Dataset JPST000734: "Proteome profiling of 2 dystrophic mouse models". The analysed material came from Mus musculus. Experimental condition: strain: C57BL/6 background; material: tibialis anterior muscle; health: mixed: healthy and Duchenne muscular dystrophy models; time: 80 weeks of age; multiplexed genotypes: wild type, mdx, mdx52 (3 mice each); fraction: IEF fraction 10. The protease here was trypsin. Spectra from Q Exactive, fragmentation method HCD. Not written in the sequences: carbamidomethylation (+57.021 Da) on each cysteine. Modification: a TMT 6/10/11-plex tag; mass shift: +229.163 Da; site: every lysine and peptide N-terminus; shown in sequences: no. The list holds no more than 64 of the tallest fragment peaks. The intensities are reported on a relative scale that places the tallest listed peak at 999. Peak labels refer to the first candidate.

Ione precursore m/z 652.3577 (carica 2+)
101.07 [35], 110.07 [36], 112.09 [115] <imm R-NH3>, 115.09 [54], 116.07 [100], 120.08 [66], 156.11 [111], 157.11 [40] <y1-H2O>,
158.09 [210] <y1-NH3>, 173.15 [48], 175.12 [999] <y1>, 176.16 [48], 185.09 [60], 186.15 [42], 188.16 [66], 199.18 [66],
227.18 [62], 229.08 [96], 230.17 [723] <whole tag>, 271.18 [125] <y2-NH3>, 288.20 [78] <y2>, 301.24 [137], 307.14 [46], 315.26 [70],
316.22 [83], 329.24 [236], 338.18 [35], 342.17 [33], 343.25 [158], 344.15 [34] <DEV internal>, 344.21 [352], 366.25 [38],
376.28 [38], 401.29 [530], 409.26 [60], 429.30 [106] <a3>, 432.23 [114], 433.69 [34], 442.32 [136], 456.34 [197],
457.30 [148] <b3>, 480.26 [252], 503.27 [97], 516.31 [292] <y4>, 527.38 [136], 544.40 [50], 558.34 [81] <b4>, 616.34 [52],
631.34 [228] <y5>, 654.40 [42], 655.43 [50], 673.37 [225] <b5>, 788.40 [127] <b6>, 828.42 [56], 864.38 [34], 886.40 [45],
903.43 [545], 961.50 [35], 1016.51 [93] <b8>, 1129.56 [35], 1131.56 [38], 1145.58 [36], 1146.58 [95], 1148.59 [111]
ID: GAVTDDEVIR
How sure: high
Molecular formula: C52[13C]4H95N14[15N]O20
Calculated monoisotopic mass: 1302.6982 Da
Error: +2.0 ppm
Bond coverage: 6 of 9
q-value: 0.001
Organism: Mus musculus